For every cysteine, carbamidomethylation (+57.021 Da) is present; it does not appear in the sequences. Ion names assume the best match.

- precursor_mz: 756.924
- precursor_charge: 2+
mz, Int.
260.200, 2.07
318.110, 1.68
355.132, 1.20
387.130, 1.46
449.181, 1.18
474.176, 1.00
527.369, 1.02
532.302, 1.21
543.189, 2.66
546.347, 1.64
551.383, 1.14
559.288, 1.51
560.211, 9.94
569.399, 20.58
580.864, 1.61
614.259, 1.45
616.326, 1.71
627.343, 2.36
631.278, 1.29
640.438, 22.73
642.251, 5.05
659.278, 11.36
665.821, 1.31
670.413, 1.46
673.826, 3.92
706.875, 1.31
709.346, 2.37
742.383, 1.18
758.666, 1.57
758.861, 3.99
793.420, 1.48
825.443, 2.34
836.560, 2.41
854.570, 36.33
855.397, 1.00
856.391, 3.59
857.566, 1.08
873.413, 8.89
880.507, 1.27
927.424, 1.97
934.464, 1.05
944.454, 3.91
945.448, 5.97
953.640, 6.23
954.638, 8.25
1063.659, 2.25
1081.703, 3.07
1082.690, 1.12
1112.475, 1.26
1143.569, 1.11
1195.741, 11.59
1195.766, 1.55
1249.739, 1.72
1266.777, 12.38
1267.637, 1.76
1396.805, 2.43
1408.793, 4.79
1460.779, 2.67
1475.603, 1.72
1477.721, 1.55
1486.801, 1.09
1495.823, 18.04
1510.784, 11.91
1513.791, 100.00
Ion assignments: y2 260.20, y5 569.40, y6 640.44, y7 854.57, y8 953.64, y9 1081.70, y10 1195.74, y11 1266.78, b3 318.11, b5 560.21, b6 659.28, b7 873.41, b8 944.45, b11 2+ 627.34, y11-NH3 1249.74, b5-NH3 543.19, b6-NH3 642.25, b7-H2O 855.40, b7-NH3 856.39, b8-NH3 927.42
Possible identities:
1) DMANQVK[hydroxyisobutyryl]APLVLK (90%)
Chemical formula: C67H117N17O20S; Monoisotopic mass: 1511.8381 Da; Bond coverage: 8 of 12; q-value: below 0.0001; Source protein: Parkinson disease protein 7 homolog (Park7, Q99LX0); Position in protein: 176-188; Species: Mus musculus; Stretches of unproven order: D1-M2, P9-V11, L12-K13

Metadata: This one is from Mus musculus. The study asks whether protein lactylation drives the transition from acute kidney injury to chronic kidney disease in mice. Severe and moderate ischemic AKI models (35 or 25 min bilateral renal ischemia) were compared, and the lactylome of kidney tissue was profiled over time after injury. The sample: material: kidney. Proteolytic enzyme: trypsin. Note that the instrument was timsTOF Pro. Peaks come from MaxQuant's processed lists, in which most multiply charged fragments are given as 1+.